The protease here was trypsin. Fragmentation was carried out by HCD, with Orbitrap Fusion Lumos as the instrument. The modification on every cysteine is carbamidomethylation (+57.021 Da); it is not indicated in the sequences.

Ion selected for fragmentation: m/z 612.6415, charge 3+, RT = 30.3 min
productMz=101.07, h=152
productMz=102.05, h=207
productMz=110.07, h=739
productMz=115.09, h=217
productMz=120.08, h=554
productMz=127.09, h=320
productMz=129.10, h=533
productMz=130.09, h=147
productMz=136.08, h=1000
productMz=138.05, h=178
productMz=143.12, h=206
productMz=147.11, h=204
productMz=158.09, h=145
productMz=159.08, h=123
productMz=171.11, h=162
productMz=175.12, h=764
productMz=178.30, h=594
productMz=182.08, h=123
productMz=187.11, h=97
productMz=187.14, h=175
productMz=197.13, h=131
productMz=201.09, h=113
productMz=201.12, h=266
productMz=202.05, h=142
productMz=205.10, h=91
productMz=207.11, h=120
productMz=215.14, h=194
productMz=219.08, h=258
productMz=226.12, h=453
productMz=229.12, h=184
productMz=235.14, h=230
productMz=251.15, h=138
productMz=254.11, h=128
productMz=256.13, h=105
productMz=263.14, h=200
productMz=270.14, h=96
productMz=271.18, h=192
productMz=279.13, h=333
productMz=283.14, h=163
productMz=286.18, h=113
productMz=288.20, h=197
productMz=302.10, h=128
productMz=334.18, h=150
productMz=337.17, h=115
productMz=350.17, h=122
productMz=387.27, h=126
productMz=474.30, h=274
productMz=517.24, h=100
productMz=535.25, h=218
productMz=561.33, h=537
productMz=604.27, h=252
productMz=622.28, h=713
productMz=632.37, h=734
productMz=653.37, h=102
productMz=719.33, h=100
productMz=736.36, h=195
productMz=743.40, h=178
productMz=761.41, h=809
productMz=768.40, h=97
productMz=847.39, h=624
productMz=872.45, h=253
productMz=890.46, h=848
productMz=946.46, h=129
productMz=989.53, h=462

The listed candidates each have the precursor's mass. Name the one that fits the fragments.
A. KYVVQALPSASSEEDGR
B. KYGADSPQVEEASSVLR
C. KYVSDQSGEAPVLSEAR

Option B. b and y ions matched in the spectrum: 1 for A, 14 for B and 1 for C.

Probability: 99%
Annotated peaks: 175.12 is y1; 288.20 is y2; 387.27 is y3; 474.30 is y4; 561.33 is y5; 632.37 is y6; 761.41 is y7; 890.46 is y8; 989.53 is y9; 535.25 is b5; 622.28 is b6; 719.33 is b7; 847.39 is b8; 946.46 is b9; 158.09 is y1-17; 271.18 is y2-17; 743.40 is y7-18; 872.45 is y8-18; 517.24 is b5-18; 604.27 is b6-18; 159.08 is int. AS; 187.11 is int. SV; 201.09 is int. EA; 201.12 is int. VE-28; 226.12 is int. PQ; 229.12 is int. VE; 101.07 is Q immonium; 102.05 is E immonium; 136.08 is Y immonium